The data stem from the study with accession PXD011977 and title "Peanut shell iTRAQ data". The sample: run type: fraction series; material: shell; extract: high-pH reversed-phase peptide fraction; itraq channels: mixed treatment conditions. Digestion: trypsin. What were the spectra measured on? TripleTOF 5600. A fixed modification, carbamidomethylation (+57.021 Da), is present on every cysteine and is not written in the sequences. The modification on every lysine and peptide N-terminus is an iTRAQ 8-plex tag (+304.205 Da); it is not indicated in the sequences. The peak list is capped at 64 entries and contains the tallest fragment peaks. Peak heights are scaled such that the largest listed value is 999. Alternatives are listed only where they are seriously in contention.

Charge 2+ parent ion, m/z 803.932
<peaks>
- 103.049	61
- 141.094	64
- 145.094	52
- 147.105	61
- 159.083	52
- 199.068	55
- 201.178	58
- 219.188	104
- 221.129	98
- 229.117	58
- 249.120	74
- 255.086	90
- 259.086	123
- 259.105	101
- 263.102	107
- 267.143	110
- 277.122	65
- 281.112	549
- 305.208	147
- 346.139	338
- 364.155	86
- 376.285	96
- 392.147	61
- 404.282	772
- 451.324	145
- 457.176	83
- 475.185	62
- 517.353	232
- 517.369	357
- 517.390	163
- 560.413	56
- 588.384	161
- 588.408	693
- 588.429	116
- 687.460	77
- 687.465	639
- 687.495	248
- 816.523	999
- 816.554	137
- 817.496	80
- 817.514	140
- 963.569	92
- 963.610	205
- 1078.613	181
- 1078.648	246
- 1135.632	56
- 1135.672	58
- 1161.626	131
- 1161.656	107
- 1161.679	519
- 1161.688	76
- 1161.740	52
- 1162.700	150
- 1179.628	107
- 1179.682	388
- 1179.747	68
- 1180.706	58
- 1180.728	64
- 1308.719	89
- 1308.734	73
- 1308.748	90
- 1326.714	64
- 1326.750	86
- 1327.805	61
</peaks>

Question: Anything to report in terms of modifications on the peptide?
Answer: No, none to report.

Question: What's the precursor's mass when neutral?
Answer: By the relation M = (m/z − 1.00728) × 2, M is 1605.849 Da.

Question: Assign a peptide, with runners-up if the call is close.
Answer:
1. VIAVEFDTFFD (0.99)

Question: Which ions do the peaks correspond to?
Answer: b5 = 816.523 | b1 = 404.282 | b3 = 588.408 | b4 = 687.465 | y2 = 281.112 | b2 = 517.369 | b7 = 1078.613 | y2-H2O = 263.102 | b8-H2O = 1161.656 | a1 = 376.285 | b6 = 963.569 | b9-H2O = 1308.719 | b9 = 1326.714 | internal-EFD = 392.147 | internal-VE = 229.117 | a3 = 560.413

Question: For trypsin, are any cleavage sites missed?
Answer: Missed cleavages: none.

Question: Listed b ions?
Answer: b1, b2, b3, b4, b5, b6, b7 and b9.

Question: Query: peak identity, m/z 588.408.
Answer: The peak at m/z 588.408 comes from b3, that is, the first 3 residues (VIA), charge 1+.